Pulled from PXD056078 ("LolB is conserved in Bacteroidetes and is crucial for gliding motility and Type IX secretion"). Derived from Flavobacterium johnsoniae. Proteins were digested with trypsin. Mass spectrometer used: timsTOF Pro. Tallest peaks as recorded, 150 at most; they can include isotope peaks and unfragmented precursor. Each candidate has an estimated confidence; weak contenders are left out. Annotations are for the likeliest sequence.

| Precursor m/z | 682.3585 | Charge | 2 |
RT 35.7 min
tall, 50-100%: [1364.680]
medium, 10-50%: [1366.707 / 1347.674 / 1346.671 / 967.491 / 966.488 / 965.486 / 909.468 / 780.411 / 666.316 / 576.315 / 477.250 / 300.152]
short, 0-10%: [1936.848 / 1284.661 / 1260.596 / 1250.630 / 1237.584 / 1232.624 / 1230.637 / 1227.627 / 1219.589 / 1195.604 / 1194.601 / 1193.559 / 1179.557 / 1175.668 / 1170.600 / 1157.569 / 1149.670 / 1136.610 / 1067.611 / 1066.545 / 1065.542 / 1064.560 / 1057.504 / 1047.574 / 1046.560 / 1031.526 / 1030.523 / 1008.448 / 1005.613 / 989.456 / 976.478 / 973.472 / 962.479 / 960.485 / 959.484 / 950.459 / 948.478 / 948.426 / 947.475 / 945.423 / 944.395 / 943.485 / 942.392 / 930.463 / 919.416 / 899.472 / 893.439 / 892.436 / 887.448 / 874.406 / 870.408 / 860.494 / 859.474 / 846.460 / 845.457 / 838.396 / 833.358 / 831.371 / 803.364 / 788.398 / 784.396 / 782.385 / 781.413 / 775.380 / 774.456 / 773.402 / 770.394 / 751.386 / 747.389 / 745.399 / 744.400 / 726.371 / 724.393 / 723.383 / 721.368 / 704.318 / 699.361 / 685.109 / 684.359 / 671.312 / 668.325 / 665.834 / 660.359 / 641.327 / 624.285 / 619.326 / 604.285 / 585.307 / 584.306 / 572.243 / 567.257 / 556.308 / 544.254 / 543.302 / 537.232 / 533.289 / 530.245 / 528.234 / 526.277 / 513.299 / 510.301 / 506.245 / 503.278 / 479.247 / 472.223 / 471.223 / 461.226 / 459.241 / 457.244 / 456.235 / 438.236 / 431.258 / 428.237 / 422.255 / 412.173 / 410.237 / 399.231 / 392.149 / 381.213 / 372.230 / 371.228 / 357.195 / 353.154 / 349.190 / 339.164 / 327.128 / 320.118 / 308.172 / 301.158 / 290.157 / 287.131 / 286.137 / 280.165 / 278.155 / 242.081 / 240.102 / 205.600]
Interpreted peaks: y2 (278.155), y3 (349.190), y4 (477.250), y5 (576.315), y6 (723.383), y7 (780.411), y9 (965.486), y10 (1064.560), y12 (1250.630), b3 (300.152), b4 (399.231), b6 (584.306), b7 (641.327), b8 (788.398), b9 (887.448), y4-H2O (459.241), y12-H2O (1232.624), b4-H2O (381.213), b5-H2O (438.236), b8-H2O (770.394), a4 (371.228), a6 (556.308), a9 (859.474), b3 isotope (301.158), a4 isotope (372.230), b6 isotope (585.307), y6 isotope (724.393), y7 isotope (781.413), y9 isotope (966.488), y9 2nd isotope (967.491)
Likeliest peptide: LGEVGQGFVQAMK
How sure: near certain
Lower-ranked matches: nothing close
Mods: none
Molecular formula: C60H98N16O18S
Precursor error: +4.3 ppm
Measured neutral mass: 1362.702 Da